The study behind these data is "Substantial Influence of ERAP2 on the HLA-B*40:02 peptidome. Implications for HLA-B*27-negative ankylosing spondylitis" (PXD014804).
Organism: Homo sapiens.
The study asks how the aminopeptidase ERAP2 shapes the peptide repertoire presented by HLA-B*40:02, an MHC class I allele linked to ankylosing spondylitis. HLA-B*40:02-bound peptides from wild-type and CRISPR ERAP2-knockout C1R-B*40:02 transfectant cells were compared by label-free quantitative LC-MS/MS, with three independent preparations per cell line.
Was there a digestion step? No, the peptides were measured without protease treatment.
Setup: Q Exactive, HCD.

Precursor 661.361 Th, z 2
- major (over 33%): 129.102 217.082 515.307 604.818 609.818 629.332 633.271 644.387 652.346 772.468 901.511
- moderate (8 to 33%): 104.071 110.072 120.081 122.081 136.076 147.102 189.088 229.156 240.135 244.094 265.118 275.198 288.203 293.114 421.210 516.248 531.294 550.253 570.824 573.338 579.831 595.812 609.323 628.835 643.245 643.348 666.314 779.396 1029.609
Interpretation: YEKEKLNERL (99%)
Mods: none | Chemical formula: C58H96N16O19 | Theoretical neutral mass: 1320.7038 Da | Share of listed intensity explained: 44% | Protein: 60 kDa heat shock protein, mitochondrial (HSPD1, P10809)
Peak labels:
* 288.20 = y2
* 531.29 = y4
* 772.47 = y6
* 901.51 = y7
* 1029.61 = y8
* 515.31 = y8 2+
* 579.83 = y9 2+
* 293.11 = b2
* 421.21 = b3
* 550.25 = b4
* 595.81 = b9 2+
* 570.82 = y9-H2O 2+
* 265.12 = a2
* 652.35 = precursor-H2O 2+
* 244.09 = int NE
* 136.08 = immonium Y